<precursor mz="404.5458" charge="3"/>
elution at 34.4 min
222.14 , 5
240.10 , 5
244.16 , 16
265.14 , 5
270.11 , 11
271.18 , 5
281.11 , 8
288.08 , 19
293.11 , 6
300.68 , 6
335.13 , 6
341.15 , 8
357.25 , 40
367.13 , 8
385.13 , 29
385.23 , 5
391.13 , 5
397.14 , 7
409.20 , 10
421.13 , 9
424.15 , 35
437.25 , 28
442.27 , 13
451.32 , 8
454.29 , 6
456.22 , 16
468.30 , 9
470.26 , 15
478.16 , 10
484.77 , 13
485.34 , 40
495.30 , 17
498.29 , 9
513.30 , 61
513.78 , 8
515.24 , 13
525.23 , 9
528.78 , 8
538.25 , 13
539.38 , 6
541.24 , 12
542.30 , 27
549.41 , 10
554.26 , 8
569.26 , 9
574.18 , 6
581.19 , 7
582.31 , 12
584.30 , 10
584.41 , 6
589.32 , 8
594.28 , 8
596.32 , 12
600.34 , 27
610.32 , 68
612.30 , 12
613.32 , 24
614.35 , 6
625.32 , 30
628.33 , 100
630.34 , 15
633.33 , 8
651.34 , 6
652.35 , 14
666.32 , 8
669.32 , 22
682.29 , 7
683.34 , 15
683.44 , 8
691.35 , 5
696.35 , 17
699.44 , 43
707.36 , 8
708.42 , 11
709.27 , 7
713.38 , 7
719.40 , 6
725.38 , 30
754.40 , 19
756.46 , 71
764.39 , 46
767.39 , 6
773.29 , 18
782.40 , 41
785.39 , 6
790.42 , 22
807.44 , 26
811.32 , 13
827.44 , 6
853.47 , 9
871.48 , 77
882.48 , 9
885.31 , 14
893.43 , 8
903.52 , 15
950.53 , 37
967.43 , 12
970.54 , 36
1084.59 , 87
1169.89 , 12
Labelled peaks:
y8	871.48
y7	756.46
y6	699.44
y3	357.25
y4	485.34
y9-H2O	950.53
int. PDGD	385.13
y2	244.16
y9 2+	484.77
int. PDGDVK	612.30
y8-H2O	853.47
b8-H2O	709.27
y5	584.41
Assignment: GEGPDGDVKLPK, 99%
Modified residues: none; Elemental formula: C52H86N14O19; Precursor error: -3.1 ppm; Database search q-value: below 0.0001; Protein: Neuroblast differentiation-associated protein AHNAK (AHNAK, Q09666); Protein positions: 2653-2664; Species: Homo sapiens; Observed mass: 1210.616 Da; Order not shown by the fragments: G1-G3, P11-K12

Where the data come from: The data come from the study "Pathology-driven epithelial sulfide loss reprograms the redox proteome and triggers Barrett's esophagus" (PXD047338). Source organism: Homo sapiens. Sample details: material: esophageal biopsy. Enzyme used for proteolysis: trypsin. Instrument of acquisition: timsTOF Pro 2.